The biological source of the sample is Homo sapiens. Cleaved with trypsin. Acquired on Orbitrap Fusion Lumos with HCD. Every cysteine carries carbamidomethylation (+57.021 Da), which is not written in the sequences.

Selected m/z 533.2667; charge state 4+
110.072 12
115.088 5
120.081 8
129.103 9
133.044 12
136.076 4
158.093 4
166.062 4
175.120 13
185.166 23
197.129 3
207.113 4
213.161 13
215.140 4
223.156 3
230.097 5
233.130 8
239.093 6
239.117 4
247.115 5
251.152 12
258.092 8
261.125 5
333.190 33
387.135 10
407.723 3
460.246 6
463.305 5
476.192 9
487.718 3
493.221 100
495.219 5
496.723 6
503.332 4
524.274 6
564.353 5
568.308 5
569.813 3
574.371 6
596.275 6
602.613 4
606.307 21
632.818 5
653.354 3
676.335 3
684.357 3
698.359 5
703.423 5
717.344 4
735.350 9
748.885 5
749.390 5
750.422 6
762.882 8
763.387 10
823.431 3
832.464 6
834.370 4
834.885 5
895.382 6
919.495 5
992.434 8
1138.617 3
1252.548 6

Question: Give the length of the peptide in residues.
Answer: Peptide length = 18 residues.

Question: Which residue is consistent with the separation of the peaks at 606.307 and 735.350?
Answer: Spacing 129.043 -> glutamate (E), residue mass 129.043.

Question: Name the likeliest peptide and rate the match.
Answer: VLIHTGEKPYPCEICGTR
Estimated confidence: firm

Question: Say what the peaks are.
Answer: y(1) at 175.120; y(3) at 333.190; y(4) at 493.221; y(4) 2+ at 247.115; y(5) at 606.307; y(6) at 735.350; y(7) at 895.382; y(8) at 992.434; y(8) 2+ at 496.723; y(10) at 1252.548; b(2) at 213.161; b(4) at 463.305; b(5) at 564.353; b(7) at 750.422; b(10) 2+ at 569.813; b(12) 2+ at 698.359; b(13) 2+ at 762.882; y(1)-NH3 at 158.093; y(4)-NH3 at 476.192; y(6)-H2O at 717.344; y(8)-H2O 2+ at 487.718; a(2) at 185.166; internal-IH-CO at 223.156; internal-PC-CO at 230.097; internal-PY-CO at 233.130; internal-HT at 239.117; internal-IH at 251.152; internal-PC at 258.092; internal-PY at 261.125; internal-PCE at 387.135; imm(H) at 110.072; imm(C(cam)) at 133.044; imm(Y) at 136.076; b(13) 2+ 13C at 763.387

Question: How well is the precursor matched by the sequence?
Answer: The calculated value is m/z 533.2672, and the resulting error is -1.0 ppm.

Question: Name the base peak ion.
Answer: The ion y(4) accounts for m/z 493.221: the last 4 residues (CGTR), charge 1+.

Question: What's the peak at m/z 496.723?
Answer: The peak at m/z 496.723 is the ion y(8) 2+, which here means the last 8 residues (PCEICGTR), charge 2+.

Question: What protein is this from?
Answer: B-cell lymphoma 6 protein (BCL6, P41182), residues 621 to 638.